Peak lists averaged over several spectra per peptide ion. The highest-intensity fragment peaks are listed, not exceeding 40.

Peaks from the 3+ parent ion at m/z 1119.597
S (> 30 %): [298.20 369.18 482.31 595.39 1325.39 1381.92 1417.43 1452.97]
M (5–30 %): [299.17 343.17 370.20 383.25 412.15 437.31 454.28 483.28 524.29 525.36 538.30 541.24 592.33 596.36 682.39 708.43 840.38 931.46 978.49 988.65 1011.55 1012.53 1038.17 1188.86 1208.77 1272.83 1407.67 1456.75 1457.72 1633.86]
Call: ILLLAALSEGTTVVDNLLNSEDVHYM[+15.9949]LGALR (prob. 90%)
Elemental formula: C148H246N38O48S; Theoretical neutral mass: 3355.7697 Da; Matched intensity: 54%; Bonds covered: 11 of 30; Residues whose order the peaks leave open: S8-G10, N16-L17, L18-D22, V23-R31
Fragment ions: 298.20: b6²⁺, 524.29: b5, 538.30: y9²⁺, 592.33: b12²⁺, 595.39: b6, 596.36: b6 isotope, 708.43: b7, 931.46: y16²⁺, 988.65: y17²⁺, 1038.17: y18²⁺, 1188.86: y21²⁺, 1272.83: y23-H2O²⁺, 1325.39: y24²⁺, 1381.92: y25²⁺ or b14, 1417.43: y26²⁺, 1452.97: y27²⁺, 1633.86: y14

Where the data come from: The sample analysed here came from Zea mays. Fragmentation used: HCD. Expect fragment mass errors of up to 0.5 m/z.